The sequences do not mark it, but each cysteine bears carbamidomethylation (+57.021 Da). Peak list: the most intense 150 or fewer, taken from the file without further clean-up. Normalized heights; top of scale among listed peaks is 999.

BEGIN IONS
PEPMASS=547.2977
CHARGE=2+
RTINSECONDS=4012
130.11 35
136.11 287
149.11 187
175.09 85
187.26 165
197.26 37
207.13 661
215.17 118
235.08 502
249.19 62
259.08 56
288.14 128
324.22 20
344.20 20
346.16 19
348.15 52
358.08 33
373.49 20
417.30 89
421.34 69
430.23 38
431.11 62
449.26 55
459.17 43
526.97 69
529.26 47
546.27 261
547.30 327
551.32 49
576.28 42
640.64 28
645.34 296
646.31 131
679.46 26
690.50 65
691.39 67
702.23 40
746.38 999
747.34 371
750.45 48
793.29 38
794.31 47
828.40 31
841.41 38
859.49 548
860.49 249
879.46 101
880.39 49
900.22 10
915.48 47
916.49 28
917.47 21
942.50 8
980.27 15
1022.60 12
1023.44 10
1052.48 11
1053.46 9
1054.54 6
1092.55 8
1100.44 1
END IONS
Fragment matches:
175.09  y1
288.14  y2
417.30  y3
645.34  y5
746.38  y6
859.49  y7
430.23  y7^2
235.08  b2
348.15  b3
449.26  b4
529.26  y4-NH3
841.41  y7-H2O
207.13  a2
136.11  imm Y
646.31  y5+i
747.34  y6+i
860.49  y7+i
ID: AYITVEELR (0.99)
Error: -0.6 ppm
Explained intensity: 65%
Backbone bonds with an ion: 6 of 8

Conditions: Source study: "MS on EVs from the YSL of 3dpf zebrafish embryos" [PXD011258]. Sampled organism(s): Danio rerio. Cleaved with trypsin. Fragmentation: HCD; instrument: LTQ Orbitrap. Fragment masses are of low resolution, good to about 0.5 m/z.